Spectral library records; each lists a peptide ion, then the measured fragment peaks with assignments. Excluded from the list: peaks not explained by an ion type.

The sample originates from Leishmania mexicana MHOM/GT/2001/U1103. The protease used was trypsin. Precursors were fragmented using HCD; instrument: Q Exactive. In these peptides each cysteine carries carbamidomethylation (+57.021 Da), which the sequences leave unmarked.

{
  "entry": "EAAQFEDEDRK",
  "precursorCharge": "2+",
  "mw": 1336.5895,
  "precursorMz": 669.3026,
  "MZ": [183.076,200.103,201.087,254.113,259.107,271.140,272.123,277.116,286.187,303.214,382.173,401.215,418.243,529.275,547.283,662.312,773.337,774.323,791.351,920.404,938.420,1048.467,1049.458,1137.515],
  "ab": [27,33,32,27,4,26,5,3,6,41,10,4,19,3,36,42,24,5,47,6,100,5,25,22],
  "ion": ["b_2-H2O","int AQ","b_2","b_3-H2O","int FE-H2O","int AAQ","b_3","int FE","y_2-NH3","y_2","b_4-H2O","y_3-NH3","y_3","y_4-H2O","y_4","y_5","y_6-H2O","y_6-NH3","y_6","y_7-H2O","y_7","y_8-H2O","y_8-NH3","y_9"]
}
Confidence: confident

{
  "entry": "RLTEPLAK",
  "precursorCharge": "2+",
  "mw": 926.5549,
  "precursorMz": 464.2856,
  "MZ": [183.149,200.139,201.123,211.143,218.150,242.197,253.165,270.193,282.182,331.233,343.245,353.229,354.214,371.241,428.288,472.289,482.270,483.257,500.282,580.311,597.335,682.424,710.420,753.463,781.458],
  "ab": [6,5,3,5,26,2,2,3,3,2,1,4,1,7,5,17,3,8,100,3,19,56,33,32,12],
  "ion": ["int PL-CO","y_2-H2O","y_2-NH3","int PL","y_2","a_2","b_2-NH3","b_2","int PLA","y_3","a_3","b_3-H2O","b_3-NH3","b_3","y_4","a_4","b_4-H2O","b_4-NH3","b_4","b_5-NH3","b_5","a_6","b_6","a_7","b_7"]
}
Confidence: confident

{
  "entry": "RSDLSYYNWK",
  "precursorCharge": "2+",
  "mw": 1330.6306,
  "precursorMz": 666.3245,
  "MZ": [316.166,333.192,342.144,359.167,430.208,472.250,531.288,541.273,559.282,694.356,705.330,722.348,857.410,885.413,971.457,982.424,999.453,1157.536],
  "ab": [9,38,17,42,9,8,5,18,23,52,8,74,52,49,50,20,100,35],
  "ion": ["y_2-NH3","y_2","b_3-NH3","b_3","y_3-NH3","b_4","a_5","b_5-H2O","b_5","a_6","b_6-NH3","b_6","a_7","b_7","a_8","b_8-NH3","b_8","y_9-H2O"]
}
Confidence: confident

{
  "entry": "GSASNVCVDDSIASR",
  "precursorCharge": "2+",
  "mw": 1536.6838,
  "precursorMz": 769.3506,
  "MZ": [198.087,202.082,214.119,216.098,232.111,245.125,260.106,262.150,285.120,303.130,316.162,333.188,399.156,400.146,417.170,446.269,499.216,515.290,516.242,533.305,648.331,763.356,862.423,1004.434,1005.427,1022.456,1121.523,1218.543,1235.574,1322.595],
  "ab": [13,12,3,3,5,3,2,4,4,2,3,12,4,11,2,3,9,2,3,42,28,34,31,3,10,100,28,2,12,4],
  "ion": ["b_3-H2O","int SN","int NV","b_3","int VC-CO","y_2-NH3","int VC","y_2","b_4-H2O","b_4","y_3-NH3","y_3","b_5-H2O","b_5-NH3","b_5","y_4","b_6-NH3","y_5-H2O","b_6","y_5","y_6","y_7","y_8","y_9-H2O","y_9-NH3","y_9","y_10","y_11-NH3","y_11","y_12"]
}
Confidence: confident